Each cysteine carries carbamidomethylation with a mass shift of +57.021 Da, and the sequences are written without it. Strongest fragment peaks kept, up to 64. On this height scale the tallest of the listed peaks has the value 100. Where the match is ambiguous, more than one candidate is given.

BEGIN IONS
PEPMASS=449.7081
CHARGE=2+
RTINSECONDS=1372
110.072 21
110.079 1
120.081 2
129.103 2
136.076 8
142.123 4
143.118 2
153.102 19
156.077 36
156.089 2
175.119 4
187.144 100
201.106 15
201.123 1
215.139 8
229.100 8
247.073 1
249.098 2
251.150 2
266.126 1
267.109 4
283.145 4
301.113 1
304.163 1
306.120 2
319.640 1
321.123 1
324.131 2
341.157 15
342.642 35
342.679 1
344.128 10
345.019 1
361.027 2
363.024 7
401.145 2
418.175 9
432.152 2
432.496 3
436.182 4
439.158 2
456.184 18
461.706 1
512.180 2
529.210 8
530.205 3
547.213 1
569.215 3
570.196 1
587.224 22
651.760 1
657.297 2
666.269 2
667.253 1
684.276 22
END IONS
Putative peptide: TIPMDGQH
Posterior probability: 99%
Mods: none | Formula: C37H59N11O13S | Precursor mass error: +0.2 ppm | Share of listed intensity explained: 78% | Residues the ladder does not order: T1-I2, G6-Q7
Annotation:
- a2+, 187.144
- y1+, 156.077
- y6++, 342.642
- y5+, 587.224
- y6+, 684.276
- immonium H, 110.072
- y4+, 456.184
- int PM-CO, 201.106
- y3+, 341.157
- int PMD, 344.128
- b2+, 215.139
- int PMDGQ, 529.210
- int PM, 229.100
- y2-NH3+, 267.109
- y5-H2O+, 569.215
- y6-H2O+, 666.269
- int MDGQ, 432.152
- y3-NH3+, 324.131
- y4-NH3+, 439.158
- y6-NH3+, 667.253
- y5-NH3+, 570.196
- int MD, 247.073
- y2-H2O+, 266.126
- int DGQ, 301.113

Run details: The biological source of the sample is Homo sapiens. Fragmented by HCD.